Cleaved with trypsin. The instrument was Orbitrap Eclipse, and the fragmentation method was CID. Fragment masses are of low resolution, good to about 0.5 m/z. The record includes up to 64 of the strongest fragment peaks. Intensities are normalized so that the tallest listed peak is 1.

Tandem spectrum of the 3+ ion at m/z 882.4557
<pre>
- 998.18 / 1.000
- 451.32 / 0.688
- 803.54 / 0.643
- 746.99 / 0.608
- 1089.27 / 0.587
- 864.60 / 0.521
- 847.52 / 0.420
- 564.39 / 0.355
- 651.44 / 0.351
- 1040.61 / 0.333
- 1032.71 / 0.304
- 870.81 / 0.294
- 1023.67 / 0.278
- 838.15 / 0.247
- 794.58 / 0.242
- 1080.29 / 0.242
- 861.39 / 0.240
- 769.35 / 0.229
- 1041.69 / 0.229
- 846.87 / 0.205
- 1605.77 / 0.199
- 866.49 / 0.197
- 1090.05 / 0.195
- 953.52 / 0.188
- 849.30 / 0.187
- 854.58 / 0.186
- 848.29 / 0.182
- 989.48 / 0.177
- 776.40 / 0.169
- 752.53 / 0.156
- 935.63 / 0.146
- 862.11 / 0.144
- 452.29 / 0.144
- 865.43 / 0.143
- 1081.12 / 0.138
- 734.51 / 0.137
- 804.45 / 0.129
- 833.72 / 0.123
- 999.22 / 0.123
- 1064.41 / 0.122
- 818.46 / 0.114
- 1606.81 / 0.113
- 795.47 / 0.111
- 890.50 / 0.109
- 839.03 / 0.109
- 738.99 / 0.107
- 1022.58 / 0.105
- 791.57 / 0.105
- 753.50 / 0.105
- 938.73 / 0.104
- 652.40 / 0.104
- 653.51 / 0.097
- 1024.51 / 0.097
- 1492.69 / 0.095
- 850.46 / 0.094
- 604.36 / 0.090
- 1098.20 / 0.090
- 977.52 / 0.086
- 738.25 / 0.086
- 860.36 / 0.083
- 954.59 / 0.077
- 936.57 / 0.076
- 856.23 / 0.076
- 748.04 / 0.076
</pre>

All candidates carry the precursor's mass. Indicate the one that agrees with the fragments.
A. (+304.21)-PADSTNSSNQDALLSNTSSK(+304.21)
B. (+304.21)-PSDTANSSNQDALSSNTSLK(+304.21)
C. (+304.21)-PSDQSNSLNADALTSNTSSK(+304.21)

B, peptide (+304.21)-PSDTANSSNQDALSSNTSLK(+304.21).

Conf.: confident
Fragment annotation: 998.18 -> b17(2+), 451.32 -> y1, 803.54 -> b13(2+), 746.99 -> b12(2+), 1089.27 -> b19-H2O(2+), 564.39 -> y2, 651.44 -> y3, 1040.61 -> y7, 1032.71 -> b18-H2O(2+), 794.58 -> b13-H2O(2+), 846.87 -> b14(2+), 1605.77 -> b13, 866.49 -> y5, 953.52 -> y6, 776.40 -> b5, 752.53 -> y4, 935.63 -> y15(2+), 452.29 -> y1 iso1, 734.51 -> y11(2+) or y4-H2O, 1064.41 -> b8, 1606.81 -> b13 iso1, 890.50 -> b6, 1022.58 -> y7-H2O, 791.57 -> y12(2+), 652.40 -> y3 iso1, 1492.69 -> b12, 604.36 -> b3, 1098.20 -> b19(2+), 977.52 -> b7, 954.59 -> y6 iso1